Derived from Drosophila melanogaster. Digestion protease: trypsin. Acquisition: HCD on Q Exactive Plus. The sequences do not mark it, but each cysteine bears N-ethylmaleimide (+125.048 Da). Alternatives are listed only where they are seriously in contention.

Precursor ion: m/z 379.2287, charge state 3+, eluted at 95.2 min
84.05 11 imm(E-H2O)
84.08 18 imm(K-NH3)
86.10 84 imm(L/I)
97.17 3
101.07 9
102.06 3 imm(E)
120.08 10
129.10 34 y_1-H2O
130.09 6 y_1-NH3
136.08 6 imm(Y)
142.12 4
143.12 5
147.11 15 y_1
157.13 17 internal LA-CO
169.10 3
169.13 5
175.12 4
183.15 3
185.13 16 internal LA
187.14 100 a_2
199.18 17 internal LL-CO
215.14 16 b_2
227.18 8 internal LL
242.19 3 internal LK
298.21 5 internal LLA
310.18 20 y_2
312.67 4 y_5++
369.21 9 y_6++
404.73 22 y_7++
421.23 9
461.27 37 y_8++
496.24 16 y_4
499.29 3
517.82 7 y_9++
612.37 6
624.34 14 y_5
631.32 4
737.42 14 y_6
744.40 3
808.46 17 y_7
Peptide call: TLLALKGEYK [very strong]
Formula: C53H90N12O15
Theoretical neutral mass: 1134.6649 Da
Intensity explained: 88%
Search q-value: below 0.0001
Residues the ladder does not order: G7-E8